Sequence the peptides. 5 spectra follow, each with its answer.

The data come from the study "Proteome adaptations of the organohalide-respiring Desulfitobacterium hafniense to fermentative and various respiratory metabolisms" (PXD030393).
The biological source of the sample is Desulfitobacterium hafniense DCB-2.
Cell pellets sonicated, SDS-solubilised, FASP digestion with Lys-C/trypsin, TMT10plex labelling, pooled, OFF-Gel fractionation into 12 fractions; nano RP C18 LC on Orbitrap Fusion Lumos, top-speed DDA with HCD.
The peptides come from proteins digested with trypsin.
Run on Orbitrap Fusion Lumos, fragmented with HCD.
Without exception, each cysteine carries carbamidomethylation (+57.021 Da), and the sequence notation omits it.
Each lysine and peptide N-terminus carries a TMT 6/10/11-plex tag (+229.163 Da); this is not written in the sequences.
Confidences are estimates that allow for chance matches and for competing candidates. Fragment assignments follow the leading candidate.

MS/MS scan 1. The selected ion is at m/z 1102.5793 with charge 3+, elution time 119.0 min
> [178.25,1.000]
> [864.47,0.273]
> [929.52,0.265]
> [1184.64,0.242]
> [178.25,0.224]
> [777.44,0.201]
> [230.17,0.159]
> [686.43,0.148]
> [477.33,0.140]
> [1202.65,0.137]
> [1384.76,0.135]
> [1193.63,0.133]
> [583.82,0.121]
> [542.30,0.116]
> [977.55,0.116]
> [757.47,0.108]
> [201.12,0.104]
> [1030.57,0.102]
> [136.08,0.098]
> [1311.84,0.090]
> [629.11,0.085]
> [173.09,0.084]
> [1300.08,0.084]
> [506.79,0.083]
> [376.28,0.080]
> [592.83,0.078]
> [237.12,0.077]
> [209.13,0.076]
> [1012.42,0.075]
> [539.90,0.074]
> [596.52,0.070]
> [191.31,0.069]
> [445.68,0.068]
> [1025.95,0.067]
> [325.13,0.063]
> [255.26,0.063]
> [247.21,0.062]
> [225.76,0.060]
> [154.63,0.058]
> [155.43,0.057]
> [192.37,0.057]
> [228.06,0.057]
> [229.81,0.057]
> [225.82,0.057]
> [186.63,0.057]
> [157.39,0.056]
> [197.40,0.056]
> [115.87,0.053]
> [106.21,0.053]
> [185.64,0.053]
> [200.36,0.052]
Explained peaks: 376.28 [y1 +K], 477.33 [y2 +T], 777.44 [y5 +GNE], 864.47 [y6 +S], 977.55 [y7 +I], 1193.63 [y9 +TD], 686.43 [b4], 757.47 [b5 +A], 929.52 [b7 +GD], 1030.57 [b8 +T], 1202.65 [b10 +AT], 1184.64 [b10-H2O], 1384.76 [b12-H2O], 136.08 [imm Y], 230.17 [cleaved tag]
Assignment: LELTAGDTATVTYLDFTATDISGNETK
ID confidence: 0.90

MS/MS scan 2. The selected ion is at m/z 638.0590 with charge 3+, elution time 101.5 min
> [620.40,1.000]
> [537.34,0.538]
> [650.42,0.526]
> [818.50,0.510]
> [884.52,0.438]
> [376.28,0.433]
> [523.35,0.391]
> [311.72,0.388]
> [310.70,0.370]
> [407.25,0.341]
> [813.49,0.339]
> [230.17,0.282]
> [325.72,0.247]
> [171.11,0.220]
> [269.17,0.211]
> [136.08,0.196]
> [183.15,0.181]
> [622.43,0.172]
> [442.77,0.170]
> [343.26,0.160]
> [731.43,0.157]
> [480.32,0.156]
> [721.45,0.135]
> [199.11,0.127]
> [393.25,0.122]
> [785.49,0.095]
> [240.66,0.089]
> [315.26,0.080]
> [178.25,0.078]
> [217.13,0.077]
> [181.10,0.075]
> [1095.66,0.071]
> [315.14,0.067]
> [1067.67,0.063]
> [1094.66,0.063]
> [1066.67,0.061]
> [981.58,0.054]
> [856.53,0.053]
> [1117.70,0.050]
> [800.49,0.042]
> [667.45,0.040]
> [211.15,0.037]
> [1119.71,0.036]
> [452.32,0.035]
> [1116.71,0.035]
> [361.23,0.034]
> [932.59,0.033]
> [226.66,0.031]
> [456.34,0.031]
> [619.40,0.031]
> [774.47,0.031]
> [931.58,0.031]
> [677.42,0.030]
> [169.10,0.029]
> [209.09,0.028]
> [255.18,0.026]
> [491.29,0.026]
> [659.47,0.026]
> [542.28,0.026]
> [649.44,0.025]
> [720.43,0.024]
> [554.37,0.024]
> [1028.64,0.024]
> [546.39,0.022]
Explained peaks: 376.28 [y1 +K], 523.35 [y2 +F], 620.40 [y3 +P], 310.70 [y3²⁺], 721.45 [y4 +T], 361.23 [y4²⁺], 818.50 [y5 +P], 931.58 [y6 +I], 1028.64 [y7 +P], 343.26 [b1 +L], 480.32 [b2 +H], 240.66 [b2²⁺], 537.34 [b3 +G], 269.17 [b3²⁺], 650.42 [b4 +I], 325.72 [b4²⁺], 813.49 [b5 +Y], 407.25 [b5²⁺], 884.52 [b6 +A], 442.77 [b6²⁺], 981.58 [b7 +P], 491.29 [b7²⁺], 1094.66 [b8 +I], 800.49 [y5-H2O], 315.26 [a1], 452.32 [a2], 622.43 [a4], 785.49 [a5], 856.53 [a6], 1066.67 [a8], 169.10 [int(AP)], 171.11 [int(GI)], 181.10 [int(PT-H2O)], 183.15 [int(PI-CO)], 199.11 [int(PT)], 211.15 [int(PI)], 136.08 [imm Y], 230.17 [cleaved tag], 932.59 [y6 M+1], 1067.67 [a8 M+1], 1095.66 [b8 M+1]
Assignment: LHGIYAPIPTPFK
ID confidence: 0.99

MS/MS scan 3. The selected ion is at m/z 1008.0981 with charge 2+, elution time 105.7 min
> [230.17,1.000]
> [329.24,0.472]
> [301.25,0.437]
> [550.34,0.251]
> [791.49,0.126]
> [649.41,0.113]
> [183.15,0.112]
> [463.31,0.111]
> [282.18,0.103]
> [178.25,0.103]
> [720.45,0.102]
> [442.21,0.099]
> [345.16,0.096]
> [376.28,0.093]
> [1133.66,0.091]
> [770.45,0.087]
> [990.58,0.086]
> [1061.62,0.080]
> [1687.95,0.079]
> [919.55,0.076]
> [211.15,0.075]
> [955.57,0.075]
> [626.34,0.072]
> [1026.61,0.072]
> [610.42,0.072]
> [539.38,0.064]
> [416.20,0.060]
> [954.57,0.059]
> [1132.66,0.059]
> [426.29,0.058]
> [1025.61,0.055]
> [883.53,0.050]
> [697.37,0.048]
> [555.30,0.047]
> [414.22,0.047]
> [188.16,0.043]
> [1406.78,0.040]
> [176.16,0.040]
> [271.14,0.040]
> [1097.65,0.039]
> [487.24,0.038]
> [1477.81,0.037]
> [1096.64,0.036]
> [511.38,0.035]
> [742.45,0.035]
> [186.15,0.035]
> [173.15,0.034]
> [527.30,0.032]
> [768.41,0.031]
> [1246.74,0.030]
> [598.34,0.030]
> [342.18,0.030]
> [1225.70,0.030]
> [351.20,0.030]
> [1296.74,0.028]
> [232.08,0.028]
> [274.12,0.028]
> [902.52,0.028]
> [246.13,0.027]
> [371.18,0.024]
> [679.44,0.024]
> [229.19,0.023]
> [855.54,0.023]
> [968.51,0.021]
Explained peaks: 376.28 [y1 +K], 463.31 [y2 +S], 550.34 [y3 +S], 649.41 [y4 +V], 720.45 [y5 +A], 791.49 [y6 +A], 919.55 [y7 +Q], 990.58 [y8 +A], 1061.62 [y9 +A], 1132.66 [y10 +A], 329.24 [b1 +V], 426.29 [b2 +P], 539.38 [b3 +I], 610.42 [b4 +A], 770.45 [b5 +C], 883.53 [b6 +L], 954.57 [b7 +A], 1025.61 [b8 +A], 1096.64 [b9 +A], 902.52 [y7-NH3], 301.25 [a1], 511.38 [a3], 742.45 [a5], 855.54 [a6], 183.15 [int(PI-CO)], 211.15 [int(PI)], 232.08 [int(AC)], 246.13 [int(CL-CO)], 271.14 [int(AAQ)], 274.12 [int(CL)], 282.18 [int(PIA)], 342.18 [int(AAAQ)], 345.16 [int(IAC)], 416.20 [int(ACLA)], 442.21 [int(PIAC)], 555.30 [int(PIACL)], 626.34 [int(PIACLA)], 230.17 [cleaved tag], 1097.65 [b9 M+1]
Assignment: VPIACLAAAQAAVSSK
ID confidence: 0.99

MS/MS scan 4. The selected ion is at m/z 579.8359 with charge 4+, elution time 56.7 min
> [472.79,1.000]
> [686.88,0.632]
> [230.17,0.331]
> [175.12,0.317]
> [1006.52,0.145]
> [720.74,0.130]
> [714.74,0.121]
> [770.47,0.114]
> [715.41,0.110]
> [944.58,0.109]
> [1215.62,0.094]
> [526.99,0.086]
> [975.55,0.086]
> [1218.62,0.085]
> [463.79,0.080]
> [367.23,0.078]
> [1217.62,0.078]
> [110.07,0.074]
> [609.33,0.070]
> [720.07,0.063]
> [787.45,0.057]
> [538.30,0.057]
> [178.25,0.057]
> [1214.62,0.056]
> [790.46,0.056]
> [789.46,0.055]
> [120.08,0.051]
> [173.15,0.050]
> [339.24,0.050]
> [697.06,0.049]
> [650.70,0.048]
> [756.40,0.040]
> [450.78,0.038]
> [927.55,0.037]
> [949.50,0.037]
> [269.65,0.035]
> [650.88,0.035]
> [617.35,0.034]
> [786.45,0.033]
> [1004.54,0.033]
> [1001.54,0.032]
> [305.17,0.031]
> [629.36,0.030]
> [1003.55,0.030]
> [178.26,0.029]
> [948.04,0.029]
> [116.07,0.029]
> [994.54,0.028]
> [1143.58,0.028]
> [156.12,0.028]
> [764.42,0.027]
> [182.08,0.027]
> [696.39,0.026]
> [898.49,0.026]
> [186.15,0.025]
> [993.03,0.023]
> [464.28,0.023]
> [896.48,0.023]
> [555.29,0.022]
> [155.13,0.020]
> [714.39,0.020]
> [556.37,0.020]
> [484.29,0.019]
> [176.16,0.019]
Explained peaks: 175.12 [y1 +R], 944.58 [y6], 472.79 [y6²⁺], 975.55 [y15²⁺], 650.70 [y15³⁺], 367.23 [b1 +H], 538.30 [b4 +GGG], 269.65 [b4²⁺], 609.33 [b5 +A], 305.17 [b5²⁺], 756.40 [b6 +F], 629.36 [b9²⁺ +SGK], 686.88 [b10²⁺ +D], 714.74 [b15³⁺], 927.55 [y6-NH3], 463.79 [y6-H2O²⁺], 464.28 [y6-NH3²⁺], 339.24 [a1], 556.37 [int(PTK)], 617.35 [int(SGKD)], 770.47 [int(PTKVD)], 110.07 [imm H], 120.08 [imm F], 230.17 [cleaved tag]
Assignment: HGGGAFSGKDPTKVDR
ID confidence: 0.90

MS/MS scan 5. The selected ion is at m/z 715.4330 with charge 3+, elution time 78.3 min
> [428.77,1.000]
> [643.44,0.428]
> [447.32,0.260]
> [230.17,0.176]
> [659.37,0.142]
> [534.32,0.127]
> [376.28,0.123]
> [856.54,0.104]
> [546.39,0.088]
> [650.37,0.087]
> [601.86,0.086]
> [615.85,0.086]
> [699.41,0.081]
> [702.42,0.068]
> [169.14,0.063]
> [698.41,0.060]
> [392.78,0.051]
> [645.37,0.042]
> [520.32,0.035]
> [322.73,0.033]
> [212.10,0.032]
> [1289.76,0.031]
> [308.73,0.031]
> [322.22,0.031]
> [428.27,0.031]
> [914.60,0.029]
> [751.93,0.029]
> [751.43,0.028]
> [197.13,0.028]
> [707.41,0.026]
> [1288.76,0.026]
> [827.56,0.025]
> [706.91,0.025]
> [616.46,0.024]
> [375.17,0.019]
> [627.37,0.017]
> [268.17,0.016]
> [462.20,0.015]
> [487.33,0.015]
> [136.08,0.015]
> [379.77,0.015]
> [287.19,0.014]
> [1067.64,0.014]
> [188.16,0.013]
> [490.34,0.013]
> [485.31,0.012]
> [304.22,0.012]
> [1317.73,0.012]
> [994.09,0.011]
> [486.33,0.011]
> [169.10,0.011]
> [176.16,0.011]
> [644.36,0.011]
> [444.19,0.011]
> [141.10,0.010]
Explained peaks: 376.28 [y1 +K], 447.32 [y2 +A], 546.39 [y3 +V], 643.44 [y4 +P], 322.22 [y4²⁺], 827.56 [y6 +LA], 914.60 [y7 +S], 1288.76 [y10 +PNY], 287.19 [b1 +G], 322.73 [b2²⁺ +K], 856.54 [b4 +PD], 428.77 [b4²⁺], 1067.64 [b6 +PN], 534.32 [b6²⁺], 615.85 [b7²⁺ +Y], 1317.73 [b8 +S], 659.37 [b8²⁺], 751.43 [b10²⁺ +LA], 650.37 [b8-H2O²⁺], 706.91 [b9-H2O²⁺], 616.46 [a2], 141.10 [int(AP-CO)], 169.10 [int(AP)], 169.14 [int(PV-CO)], 197.13 [int(PV)], 212.10 [int(PN)], 268.17 [int(APV)], 375.17 [int(PNY)], 462.20 [int(PNYS)], 136.08 [imm Y], 230.17 [cleaved tag], 707.41 [b9-H2O²⁺ M+1], 751.93 [b10²⁺ M+1], 1289.76 [y10 M+1]
Assignment: GKPDPNYSLAPVAK
ID confidence: 0.99